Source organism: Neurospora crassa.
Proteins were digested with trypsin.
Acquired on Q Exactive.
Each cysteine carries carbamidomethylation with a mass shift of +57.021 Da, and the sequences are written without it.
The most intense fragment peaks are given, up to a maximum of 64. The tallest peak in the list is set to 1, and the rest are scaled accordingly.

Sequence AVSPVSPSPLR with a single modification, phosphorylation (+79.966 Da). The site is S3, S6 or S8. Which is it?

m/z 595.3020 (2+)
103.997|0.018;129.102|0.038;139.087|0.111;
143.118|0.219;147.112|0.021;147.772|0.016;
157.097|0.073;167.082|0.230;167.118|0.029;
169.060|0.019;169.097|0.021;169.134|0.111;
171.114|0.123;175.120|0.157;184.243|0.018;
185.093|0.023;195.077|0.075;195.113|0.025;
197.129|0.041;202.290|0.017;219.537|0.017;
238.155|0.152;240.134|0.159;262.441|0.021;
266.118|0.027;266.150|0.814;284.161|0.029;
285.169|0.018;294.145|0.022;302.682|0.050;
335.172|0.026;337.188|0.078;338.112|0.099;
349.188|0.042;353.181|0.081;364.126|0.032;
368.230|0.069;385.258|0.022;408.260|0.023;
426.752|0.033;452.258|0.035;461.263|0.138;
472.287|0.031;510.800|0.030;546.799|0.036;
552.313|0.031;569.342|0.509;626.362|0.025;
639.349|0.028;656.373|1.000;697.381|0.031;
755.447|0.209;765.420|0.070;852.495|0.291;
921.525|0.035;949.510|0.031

Evidence: y6 at 656.373, y7 at 755.447 and y8 at 852.495. Fits S3. Does not fit S6. Modification at S3 explains y5 at 569.342, y6 at 656.373 and y8 at 852.495; modification at S8 does not. With the modification at S3, the peptide reads AVS(ph)PVSPSPLR.

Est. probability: 0.99
Annotated peaks: 656.373 is y6, 266.150 is internal-PVS-H2O, 569.342 is y5, 852.495 is y8, 167.082 is internal-SP-H2O, 143.118 is a2, 755.447 is y7, 240.134 is b3-H3PO4, 175.120 is y1, 461.263 is y9-H3PO4^2+, 171.114 is b2, 169.134 is internal-PV-CO, 338.112 is b3, 337.188 is b4-H3PO4, 157.097 is internal-SP-CO, 368.230 is y3-NH3, 197.129 is internal-PV, 921.525 is y9-H3PO4, 426.752 is y8^2+, 364.126 is internal-VS(ph)P, 552.313 is y5-NH3, 472.287 is y4, 510.800 is y10-H3PO4^2+, 284.161 is internal-PVS, 639.349 is y6-NH3, 185.093 is internal-SP, 385.258 is y3, 285.169 is y5^2+